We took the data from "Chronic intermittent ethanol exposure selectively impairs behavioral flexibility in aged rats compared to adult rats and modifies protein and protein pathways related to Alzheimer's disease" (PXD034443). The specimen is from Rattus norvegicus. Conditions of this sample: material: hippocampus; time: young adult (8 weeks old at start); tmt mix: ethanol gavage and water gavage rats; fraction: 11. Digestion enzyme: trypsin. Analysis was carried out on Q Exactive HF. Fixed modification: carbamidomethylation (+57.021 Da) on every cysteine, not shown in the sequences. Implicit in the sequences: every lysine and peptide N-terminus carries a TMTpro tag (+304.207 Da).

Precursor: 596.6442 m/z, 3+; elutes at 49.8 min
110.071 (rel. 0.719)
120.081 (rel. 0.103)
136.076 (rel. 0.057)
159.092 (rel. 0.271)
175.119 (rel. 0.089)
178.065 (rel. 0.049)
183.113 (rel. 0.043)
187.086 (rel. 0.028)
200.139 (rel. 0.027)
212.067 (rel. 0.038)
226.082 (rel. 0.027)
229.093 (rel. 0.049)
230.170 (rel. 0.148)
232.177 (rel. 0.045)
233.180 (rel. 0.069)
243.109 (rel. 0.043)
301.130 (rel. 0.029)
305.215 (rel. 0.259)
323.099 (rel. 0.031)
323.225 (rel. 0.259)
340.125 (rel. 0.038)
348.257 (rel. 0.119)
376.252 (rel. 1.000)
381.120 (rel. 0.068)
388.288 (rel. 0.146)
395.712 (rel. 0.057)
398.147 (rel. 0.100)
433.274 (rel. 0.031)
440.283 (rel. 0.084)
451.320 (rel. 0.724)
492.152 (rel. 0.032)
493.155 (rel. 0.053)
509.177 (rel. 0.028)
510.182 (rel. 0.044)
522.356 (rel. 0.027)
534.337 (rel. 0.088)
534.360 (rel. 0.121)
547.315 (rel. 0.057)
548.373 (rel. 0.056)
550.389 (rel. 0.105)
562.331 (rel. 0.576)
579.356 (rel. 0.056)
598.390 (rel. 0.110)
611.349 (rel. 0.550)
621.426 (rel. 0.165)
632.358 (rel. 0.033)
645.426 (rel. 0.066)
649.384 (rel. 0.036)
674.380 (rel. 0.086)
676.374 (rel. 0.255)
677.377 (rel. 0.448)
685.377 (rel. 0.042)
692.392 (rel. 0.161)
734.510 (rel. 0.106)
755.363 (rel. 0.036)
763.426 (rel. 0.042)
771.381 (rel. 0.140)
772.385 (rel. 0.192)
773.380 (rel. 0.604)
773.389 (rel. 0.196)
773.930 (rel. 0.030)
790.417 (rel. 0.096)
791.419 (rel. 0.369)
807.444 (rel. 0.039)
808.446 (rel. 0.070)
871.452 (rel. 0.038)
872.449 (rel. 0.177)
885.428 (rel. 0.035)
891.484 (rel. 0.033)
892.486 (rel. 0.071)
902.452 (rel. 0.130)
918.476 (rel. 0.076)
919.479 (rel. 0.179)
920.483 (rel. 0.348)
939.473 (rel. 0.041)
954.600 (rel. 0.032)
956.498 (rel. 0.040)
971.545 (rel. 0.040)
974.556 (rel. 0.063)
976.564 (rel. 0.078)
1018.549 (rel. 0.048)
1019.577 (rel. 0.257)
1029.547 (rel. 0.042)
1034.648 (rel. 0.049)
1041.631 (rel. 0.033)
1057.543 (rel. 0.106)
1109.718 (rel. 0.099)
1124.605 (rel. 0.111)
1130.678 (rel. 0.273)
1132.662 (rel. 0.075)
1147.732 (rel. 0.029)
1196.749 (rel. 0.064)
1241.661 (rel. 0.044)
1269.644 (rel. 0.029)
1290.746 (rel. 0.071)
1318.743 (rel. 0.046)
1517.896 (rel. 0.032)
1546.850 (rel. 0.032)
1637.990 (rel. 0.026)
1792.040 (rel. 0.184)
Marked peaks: 451.320 is y(1); 611.349 is y(2); 771.381 is y(3); 376.252 is b(1); 562.331 is b(2); 676.374 is b(3); 790.417 is b(4); 918.476 is b(5); 773.389 is b(4)-NH3; 348.257 is a(1); 534.337 is a(2); 159.092 is imm. W; 305.215 is whole tag
Best hit: AWNNQVCCK (0.99)
Modified residues: only the fixed ones
Formula: C64[13C]14H124N18[15N]4O21S2
Monoisotopic mass: 1786.9104 Da
Precursor error: +0.2 ppm
Intensity explained: 34%
Bond coverage: 8 of 8
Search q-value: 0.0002
Measured neutral mass: 1786.911 Da
Order taken from the database: none